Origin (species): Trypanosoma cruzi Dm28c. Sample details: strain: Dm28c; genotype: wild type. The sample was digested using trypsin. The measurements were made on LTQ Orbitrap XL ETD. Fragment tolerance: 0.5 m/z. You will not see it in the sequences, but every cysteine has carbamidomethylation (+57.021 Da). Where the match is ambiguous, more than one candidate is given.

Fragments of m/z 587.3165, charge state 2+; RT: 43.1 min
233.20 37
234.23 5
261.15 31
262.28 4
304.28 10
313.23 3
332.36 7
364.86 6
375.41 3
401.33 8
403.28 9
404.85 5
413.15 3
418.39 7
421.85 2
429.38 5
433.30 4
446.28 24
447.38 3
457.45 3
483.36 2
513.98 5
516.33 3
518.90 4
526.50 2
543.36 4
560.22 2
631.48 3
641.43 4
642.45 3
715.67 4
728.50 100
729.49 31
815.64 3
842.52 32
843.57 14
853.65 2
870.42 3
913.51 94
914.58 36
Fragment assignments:
a2	233.20
b2	261.15
a3 or y2	304.28
b3	332.36
y6^2	364.86
y3	403.28
a4	418.39
y7^2	421.85
b4-NH3	429.38
b4	446.28
b4 M+1	447.38
y8^2	457.45
y9^2	513.98
y4	516.33
b5	543.36
y5	631.48
b6-NH3	641.43
y6	728.50
y6 M+1	729.49
y7	842.52
y7 M+1	843.57
b8	870.42
y8	913.51
y8 M+1	914.58
Peptide: FIANPDLVER
ID confidence: 0.99
Modifications: none; Calculated monoisotopic mass: 1172.6190 Da; Bond coverage: 8 of 9; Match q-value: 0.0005; Organism: Trypanosoma cruzi; Observed mass: 1172.618 Da